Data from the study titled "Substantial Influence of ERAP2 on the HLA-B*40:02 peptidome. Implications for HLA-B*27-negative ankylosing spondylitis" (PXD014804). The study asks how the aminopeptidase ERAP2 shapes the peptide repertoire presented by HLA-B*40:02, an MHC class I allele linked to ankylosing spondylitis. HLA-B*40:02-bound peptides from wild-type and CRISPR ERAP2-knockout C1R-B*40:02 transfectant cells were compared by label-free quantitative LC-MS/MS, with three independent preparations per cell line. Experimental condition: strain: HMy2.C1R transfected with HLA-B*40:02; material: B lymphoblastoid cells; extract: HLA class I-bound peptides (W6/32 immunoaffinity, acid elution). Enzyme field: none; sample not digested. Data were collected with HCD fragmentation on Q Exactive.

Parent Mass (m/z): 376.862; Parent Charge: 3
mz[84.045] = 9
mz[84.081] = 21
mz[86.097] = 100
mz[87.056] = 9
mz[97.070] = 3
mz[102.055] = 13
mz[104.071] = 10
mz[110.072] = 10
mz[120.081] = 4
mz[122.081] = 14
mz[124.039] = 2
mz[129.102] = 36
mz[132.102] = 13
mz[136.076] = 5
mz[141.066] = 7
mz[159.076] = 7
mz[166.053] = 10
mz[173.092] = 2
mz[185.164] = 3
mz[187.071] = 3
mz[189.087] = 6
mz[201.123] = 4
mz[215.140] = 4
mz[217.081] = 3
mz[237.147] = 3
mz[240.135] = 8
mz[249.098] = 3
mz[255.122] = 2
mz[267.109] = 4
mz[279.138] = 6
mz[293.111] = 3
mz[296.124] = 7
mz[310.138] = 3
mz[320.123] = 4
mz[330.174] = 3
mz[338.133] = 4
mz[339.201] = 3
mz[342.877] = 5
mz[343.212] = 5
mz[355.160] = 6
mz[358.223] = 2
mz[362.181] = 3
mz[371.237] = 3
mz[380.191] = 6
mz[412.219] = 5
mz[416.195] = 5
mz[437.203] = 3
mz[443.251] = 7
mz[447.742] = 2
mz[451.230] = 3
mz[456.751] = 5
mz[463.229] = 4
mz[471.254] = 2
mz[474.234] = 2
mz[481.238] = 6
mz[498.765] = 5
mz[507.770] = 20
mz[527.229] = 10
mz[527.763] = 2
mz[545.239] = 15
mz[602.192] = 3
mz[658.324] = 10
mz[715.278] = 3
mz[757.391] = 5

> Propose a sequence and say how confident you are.
NEKVIEHIM[+15.9949]
Assignment confidence: 0.99
Close rivals: none

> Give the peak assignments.
166.053: y1 +M[+15.9949]
279.138: y2 +I
416.195: y3 +H
545.239: y4 +E
658.324: y5 +I
757.391: y6 +V
443.251: y7++ +K
507.770: y8++ +E
471.254: b4
215.140: y2-CH4SO
481.238: y4-CH4SO
527.229: y4-H2O
498.765: y8-H2O++
355.160: b3-NH3
87.056: a1
249.098: EH-H2O internal
267.109: EH internal
362.181: IEH-H2O internal
380.191: IEH internal
84.045: imm. E-H2O
84.081: imm. K-NH3
86.097: imm. L/I
102.055: imm. E
110.072: imm. H

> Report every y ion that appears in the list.
y1, y2, y3, y4, y5, y6, y7 and y8.